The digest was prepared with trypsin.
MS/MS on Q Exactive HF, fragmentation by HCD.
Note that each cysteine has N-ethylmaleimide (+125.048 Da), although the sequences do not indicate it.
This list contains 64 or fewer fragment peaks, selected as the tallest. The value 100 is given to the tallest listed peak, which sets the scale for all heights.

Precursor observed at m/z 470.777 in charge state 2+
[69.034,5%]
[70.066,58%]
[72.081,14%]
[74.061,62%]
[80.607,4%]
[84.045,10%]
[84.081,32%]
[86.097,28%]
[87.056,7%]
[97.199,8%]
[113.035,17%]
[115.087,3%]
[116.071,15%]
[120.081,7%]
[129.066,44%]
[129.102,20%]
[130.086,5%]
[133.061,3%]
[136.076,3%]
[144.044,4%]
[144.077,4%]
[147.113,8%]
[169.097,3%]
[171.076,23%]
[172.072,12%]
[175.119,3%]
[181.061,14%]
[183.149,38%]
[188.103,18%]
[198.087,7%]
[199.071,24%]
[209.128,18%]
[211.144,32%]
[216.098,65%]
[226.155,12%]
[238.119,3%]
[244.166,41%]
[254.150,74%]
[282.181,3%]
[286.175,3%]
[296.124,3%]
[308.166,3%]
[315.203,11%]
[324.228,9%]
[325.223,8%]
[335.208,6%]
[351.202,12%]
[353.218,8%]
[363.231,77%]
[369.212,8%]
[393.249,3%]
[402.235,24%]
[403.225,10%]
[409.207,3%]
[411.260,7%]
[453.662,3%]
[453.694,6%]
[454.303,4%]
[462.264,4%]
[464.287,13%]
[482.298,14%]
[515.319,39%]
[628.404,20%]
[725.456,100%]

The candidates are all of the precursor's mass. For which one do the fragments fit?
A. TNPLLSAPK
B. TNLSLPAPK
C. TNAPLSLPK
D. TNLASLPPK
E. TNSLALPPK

Pick A, TNPLLSAPK.

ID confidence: very high, 99%
Fragment annotation: 147.113: y1 +K, 244.166: y2 +P, 315.203: y3 +A, 402.235: y4 +S, 515.319: y5 +L, 628.404: y6 +L, 725.456: y7 +P, 363.231: y7²⁺, 216.098: b2 +TN, 129.102: y1-H2O, 130.086: y1-NH3, 226.155: y2-H2O, 198.087: b2-H2O, 199.071: b2-NH3, 296.124: b3-NH3, 409.207: b4-NH3, 74.061: a1, 188.103: a2, 462.264: precursor-NH3²⁺, 169.097: internal-AP, 183.149: internal-PL-CO, 211.144: internal-PL, 324.228: internal-PLL, 369.212: internal-LSAP, 411.260: internal-PLLS, 482.298: internal-PLLSA, 70.066: imm. P, 84.081: imm. K-NH3, 86.097: imm. L/I, 87.056: imm. N